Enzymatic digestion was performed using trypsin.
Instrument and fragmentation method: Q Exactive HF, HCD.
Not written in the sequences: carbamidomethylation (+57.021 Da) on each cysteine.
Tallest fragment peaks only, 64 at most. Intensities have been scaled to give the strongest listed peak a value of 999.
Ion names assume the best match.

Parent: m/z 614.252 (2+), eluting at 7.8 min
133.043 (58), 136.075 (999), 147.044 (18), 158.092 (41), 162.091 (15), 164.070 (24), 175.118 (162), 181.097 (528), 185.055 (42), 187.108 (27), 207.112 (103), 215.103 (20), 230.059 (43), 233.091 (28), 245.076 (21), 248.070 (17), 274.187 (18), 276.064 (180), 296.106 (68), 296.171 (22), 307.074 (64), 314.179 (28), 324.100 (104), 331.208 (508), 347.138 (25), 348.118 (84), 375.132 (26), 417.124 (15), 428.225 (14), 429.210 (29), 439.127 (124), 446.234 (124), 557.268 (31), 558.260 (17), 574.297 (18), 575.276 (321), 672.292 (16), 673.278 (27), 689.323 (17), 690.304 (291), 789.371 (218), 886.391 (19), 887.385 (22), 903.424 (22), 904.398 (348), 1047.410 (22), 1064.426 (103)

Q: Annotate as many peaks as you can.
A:
y1 175.12
y2 274.19
y3 331.21
y4 446.23
y5 575.28
y6 690.30
y7 789.37
y8 904.40
y9 1064.43
b2 324.10
b3 439.13
y1-NH3 158.09
y3-NH3 314.18
y4-H2O 428.23
y4-NH3 429.21
y5-H2O 557.27
y6-H2O 672.29
y6-NH3 673.28
y8-H2O 886.39
y9-NH3 1047.41
a2 296.11
int(DV-CO) 187.11
int(DV) 215.10
int(DE) 245.08
int(CD-CO) 248.07
int(CD) 276.06
int(CDV) 375.13
int(DEN(+0.98)G) 417.12
imm(C(cam)) 133.04
imm(Y) 136.08

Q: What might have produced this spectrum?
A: YCDVDEN(+0.98)GVR (99%)